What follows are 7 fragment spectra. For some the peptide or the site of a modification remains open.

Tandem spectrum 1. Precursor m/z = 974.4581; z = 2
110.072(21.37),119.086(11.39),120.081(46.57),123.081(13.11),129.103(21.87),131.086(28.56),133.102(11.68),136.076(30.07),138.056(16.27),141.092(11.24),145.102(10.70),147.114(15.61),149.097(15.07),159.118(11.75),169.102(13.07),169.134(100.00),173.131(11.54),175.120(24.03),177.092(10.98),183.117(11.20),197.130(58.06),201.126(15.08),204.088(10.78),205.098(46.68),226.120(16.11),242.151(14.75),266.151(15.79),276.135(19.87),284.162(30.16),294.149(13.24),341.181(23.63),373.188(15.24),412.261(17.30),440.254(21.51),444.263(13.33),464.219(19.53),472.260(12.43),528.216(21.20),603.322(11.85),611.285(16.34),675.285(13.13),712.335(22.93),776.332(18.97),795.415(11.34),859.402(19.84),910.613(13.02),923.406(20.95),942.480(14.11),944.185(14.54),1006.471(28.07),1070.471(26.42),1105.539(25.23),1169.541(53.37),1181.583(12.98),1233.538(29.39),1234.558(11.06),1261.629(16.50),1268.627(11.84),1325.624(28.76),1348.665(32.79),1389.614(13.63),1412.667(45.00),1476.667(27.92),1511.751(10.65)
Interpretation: FGAPVSGVYFFTFSM[Oxidation]M[Oxidation]K (99%)
Precursor error: +3.6 ppm; Matched intensity: 55%; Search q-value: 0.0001; Neutral mass: 1946.902 Da
Peak assignments: 120.08 imm(F) | 129.10 y1-H2O | 136.08 imm(Y) | 147.11 y1 | 205.10 b2 | 226.12 int. GAP | 266.15 int. PVS-H2O | 276.14 b3 | 284.16 int. PVS | 294.15 y2 | 341.18 int. PVSG | 373.19 b4 | 440.25 int. PVSGV | 444.26 a5 | 464.22 y4-CH4SO | 472.26 b5 | 528.22 y4 | 611.29 y5-CH4SO | 675.29 y5 | 712.34 y6-CH4SO | 776.33 y6 | 859.40 y7-CH4SO | 923.41 y7 | 1006.47 y8-CH4SO | 1070.47 y8 | 1169.54 y9-CH4SO | 1233.54 y9 | 1325.62 y11-CH4SO | 1389.61 y11 | 1412.67 y12-CH4SO | 1476.67 y12

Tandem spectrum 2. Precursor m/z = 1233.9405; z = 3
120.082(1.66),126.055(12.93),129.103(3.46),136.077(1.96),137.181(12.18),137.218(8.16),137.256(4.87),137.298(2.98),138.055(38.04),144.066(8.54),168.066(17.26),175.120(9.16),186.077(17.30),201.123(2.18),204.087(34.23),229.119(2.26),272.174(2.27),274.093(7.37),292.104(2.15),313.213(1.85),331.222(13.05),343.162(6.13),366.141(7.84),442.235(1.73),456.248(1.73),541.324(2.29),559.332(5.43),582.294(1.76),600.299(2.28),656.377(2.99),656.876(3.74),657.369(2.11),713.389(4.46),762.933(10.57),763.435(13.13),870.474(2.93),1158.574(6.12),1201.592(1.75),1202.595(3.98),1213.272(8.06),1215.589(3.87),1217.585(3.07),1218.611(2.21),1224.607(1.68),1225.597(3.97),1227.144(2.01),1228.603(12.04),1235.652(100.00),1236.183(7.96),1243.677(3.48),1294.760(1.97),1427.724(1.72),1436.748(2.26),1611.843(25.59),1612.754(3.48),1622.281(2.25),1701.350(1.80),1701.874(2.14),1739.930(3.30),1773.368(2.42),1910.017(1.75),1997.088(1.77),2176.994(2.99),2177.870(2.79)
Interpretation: VENVASSSGPM[Oxidation]RWWQSQNDVNPVSLQLDLDRR (90%)
Precursor error: +3.7 ppm; Matched intensity: 17%; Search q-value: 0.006; Neutral mass: 3698.800 Da
Peak assignments: 175.12 y1 | 201.12 a2 | 229.12 b2 | 313.21 y2-H2O | 331.22 y2 | 343.16 b3 | 442.24 b4 | 541.32 y4-H2O | 559.33 y4 | 582.29 b6-H2O | 600.30 b6 | 656.38 y11^2+ | 656.88 y11^2+ isotope | 713.39 y12^2+ | 762.93 y13^2+ | 763.44 y13^2+ isotope

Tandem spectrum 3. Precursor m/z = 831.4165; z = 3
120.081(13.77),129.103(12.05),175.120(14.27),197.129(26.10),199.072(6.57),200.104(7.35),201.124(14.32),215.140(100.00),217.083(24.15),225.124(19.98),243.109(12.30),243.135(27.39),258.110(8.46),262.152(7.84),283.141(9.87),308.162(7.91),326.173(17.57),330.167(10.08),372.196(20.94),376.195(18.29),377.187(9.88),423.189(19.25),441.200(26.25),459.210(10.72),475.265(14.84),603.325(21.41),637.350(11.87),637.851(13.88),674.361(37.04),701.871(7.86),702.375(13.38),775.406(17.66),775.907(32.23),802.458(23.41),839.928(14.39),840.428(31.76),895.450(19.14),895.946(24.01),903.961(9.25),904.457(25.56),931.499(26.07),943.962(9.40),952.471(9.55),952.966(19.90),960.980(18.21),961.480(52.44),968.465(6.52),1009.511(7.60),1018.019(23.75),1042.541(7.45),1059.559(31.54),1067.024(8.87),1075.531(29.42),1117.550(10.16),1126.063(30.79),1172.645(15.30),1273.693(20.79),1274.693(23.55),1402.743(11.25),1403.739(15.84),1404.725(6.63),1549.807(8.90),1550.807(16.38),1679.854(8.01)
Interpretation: ELTDLNQEFETLQEKAQVNSR (99%)
Precursor error: +3.5 ppm; Matched intensity: 69%; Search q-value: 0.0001; Neutral mass: 2491.228 Da
Peak assignments: 120.08 imm(F) | 175.12 y1 | 199.07 int. TD-H2O | 200.10 int. AQ | 215.14 a2 | 217.08 int. TD | 225.12 b2-H2O | 243.11 int. NQ | 243.14 b2 | 258.11 int. QE | 262.15 y2 | 326.17 b3-H2O | 330.17 int. LTD | 376.20 y3 | 441.20 b4-H2O | 459.21 b4 | 475.27 y4 | 603.33 y5 | 637.35 y11^2+ | 637.85 y11^2+ isotope | 674.36 y6 | 701.87 y12^2+ | 702.38 y12^2+ isotope | 775.41 y13^2+ | 775.91 y13^2+ isotope | 802.46 y7 | 839.93 y14^2+ | 895.45 y15-NH3^2+ | 895.95 y15-NH3^2+ isotope | 903.96 y15^2+ | 931.50 y8 | 952.47 y16-NH3^2+ | 952.97 y16-NH3^2+ isotope | 960.98 y16^2+ | 1042.54 y9-NH3 | 1059.56 y9 | 1172.65 y10 | 1273.69 y11 | 1274.69 y11 isotope | 1402.74 y12 | 1403.74 y12 isotope | 1549.81 y13 | 1550.81 y13 isotope

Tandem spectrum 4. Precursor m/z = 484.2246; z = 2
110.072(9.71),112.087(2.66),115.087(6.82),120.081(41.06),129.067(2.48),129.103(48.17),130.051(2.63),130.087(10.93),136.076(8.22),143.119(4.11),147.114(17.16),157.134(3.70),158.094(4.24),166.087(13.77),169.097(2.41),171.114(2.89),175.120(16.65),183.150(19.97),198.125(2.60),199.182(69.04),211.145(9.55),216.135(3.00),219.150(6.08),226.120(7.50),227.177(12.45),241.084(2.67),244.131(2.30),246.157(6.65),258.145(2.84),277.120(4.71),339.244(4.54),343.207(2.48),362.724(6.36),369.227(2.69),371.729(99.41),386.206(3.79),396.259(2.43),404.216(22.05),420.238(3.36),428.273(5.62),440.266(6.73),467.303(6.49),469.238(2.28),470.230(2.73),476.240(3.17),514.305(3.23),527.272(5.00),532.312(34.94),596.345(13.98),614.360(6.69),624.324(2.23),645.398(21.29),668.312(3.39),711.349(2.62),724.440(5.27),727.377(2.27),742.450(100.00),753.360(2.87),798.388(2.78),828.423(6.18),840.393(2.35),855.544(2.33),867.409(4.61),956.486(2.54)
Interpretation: SKQAEEEF (85%)
Precursor error: +5.4 ppm; Matched intensity: 9%; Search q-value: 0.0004; Neutral mass: 966.435 Da
Peak assignments: 120.08 imm(F) | 166.09 y1 | 198.13 b2-H2O | 216.14 b2 | 277.12 y2-H2O

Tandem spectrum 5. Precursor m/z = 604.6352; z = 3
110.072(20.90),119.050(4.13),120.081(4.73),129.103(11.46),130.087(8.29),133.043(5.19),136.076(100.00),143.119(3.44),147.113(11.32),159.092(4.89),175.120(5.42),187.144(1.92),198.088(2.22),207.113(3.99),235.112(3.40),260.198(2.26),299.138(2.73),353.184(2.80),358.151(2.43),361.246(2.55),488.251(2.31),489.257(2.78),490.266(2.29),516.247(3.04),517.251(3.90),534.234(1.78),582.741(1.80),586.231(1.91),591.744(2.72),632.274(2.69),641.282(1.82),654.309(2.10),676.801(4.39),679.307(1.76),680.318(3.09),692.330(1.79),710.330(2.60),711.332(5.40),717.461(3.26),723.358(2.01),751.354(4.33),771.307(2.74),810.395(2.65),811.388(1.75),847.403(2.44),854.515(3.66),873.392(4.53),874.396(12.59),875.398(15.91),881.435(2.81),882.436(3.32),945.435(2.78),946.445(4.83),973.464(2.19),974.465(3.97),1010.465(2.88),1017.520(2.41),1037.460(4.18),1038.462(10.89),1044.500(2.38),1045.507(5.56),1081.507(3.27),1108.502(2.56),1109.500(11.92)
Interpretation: [Gln->pyro-Glu]-QSLC[Carbamidomethyl]DGQWHSVAVTIK (90%)
Precursor error: +9.1 ppm; Matched intensity: 23%; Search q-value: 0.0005; Neutral mass: 1810.884 Da
Peak assignments: 110.07 imm(H) | 129.10 y1-H2O | 130.09 y1-NH3 | 133.04 imm(C(cam)) | 147.11 y1 | 159.09 imm(W) | 260.20 y2 | 361.25 y3 | 582.74 b10-H2O^2+ | 591.74 b10^2+ | 632.27 b11-H2O^2+ | 641.28 b11^2+ | 676.80 b12^2+ | 717.46 y7 | 854.52 y8

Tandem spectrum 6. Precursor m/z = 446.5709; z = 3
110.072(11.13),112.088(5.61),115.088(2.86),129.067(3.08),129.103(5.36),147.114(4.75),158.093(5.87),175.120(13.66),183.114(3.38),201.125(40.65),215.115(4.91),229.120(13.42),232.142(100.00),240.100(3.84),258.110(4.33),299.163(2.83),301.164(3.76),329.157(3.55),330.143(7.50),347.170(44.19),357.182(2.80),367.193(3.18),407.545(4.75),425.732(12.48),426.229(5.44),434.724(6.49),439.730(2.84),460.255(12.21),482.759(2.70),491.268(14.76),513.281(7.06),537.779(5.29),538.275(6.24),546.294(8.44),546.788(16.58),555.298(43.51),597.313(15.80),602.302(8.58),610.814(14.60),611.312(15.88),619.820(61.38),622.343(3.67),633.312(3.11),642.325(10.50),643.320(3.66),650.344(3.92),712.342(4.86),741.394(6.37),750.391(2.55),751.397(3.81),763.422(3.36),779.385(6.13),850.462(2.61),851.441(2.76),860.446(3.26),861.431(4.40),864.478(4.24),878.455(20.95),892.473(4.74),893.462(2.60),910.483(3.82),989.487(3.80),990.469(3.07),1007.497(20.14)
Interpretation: VEYQKMVERR (60%)
Neutral mass: 1336.691 Da
Peak assignments: 112.09 imm(R-NH3) | 158.09 y1-NH3 | 175.12 y1 | 201.13 a2 | 229.12 b2 | 439.73 b7^2+ | 460.26 y3 | 546.29 y8-H2O^2+ | 546.79 y8-NH3^2+ | 555.30 y8^2+ | 610.81 y9-H2O^2+ | 611.31 y9-NH3^2+ | 619.82 y9^2+ | 779.39 b6 | 860.45 b7-H2O | 861.43 b7-NH3 | 878.46 b7 | 989.49 b8-H2O | 990.47 b8-NH3 | 1007.50 b8

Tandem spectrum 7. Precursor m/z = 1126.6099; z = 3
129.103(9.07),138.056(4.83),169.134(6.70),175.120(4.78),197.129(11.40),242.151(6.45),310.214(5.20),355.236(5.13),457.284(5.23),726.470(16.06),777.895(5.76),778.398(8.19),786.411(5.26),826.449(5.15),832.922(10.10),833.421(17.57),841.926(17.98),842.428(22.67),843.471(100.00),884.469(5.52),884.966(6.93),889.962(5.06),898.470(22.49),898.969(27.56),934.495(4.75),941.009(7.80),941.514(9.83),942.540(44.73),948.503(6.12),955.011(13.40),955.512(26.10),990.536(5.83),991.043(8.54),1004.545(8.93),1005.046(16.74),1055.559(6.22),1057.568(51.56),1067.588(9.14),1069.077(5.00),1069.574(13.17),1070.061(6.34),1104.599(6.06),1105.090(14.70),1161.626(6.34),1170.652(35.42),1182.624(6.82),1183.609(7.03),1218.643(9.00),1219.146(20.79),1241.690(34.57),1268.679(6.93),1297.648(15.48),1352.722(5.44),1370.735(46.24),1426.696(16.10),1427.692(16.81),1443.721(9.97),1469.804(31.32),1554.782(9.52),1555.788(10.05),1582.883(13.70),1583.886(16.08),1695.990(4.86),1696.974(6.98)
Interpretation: VPLFIRPEDDDEKQLLVEAIDVPAGTATLGR (99%)
Precursor error: +5.9 ppm; Matched intensity: 82%; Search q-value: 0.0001; Neutral mass: 3376.808 Da
Peak assignments: 169.13 a2 | 175.12 y1 | 197.13 b2 | 242.15 int. QL | 310.21 b3 | 355.24 int. QLL | 457.28 b4 | 726.47 b6 | 777.90 b13^2+ | 778.40 b13^2+ isotope | 826.45 y9-NH3 | 832.92 b14-H2O^2+ | 833.42 b14-NH3^2+ | 841.93 b14^2+ | 842.43 b14^2+ isotope | 843.47 y9 | 889.96 b15-NH3^2+ | 898.47 b15^2+ | 898.97 b15^2+ isotope | 942.54 y10 | 955.01 b16^2+ | 955.51 b16^2+ isotope | 1004.55 b17^2+ | 1005.05 b17^2+ isotope | 1057.57 y11 | 1067.59 b9 | 1069.08 b18^2+ | 1170.65 y12 | 1182.62 b10 | 1218.64 b21^2+ | 1219.15 b21^2+ isotope | 1241.69 y13 | 1297.65 b11 | 1352.72 y14-H2O | 1370.74 y14 | 1426.70 b12 | 1427.69 b12 isotope | 1469.80 y15 | 1554.78 b13 | 1555.79 b13 isotope | 1582.88 y16 | 1583.89 y16 isotope

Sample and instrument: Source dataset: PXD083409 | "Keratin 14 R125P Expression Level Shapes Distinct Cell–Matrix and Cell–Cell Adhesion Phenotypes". Material from Homo sapiens was analysed. Cells grown 72 h, crosslinked with DTBP, lysed in RIPA, cell bodies washed off, adhesion complexes scraped, acetone-precipitated, in-gel trypsin digested; nanoLC-MS/MS (UltiMate 3000, Q Exactive HF, 60 min gradient), Mascot/Scaffold spectral counting. The enzyme used for digestion was trypsin. The mass spectrometer used for acquisition was Q Exactive HF.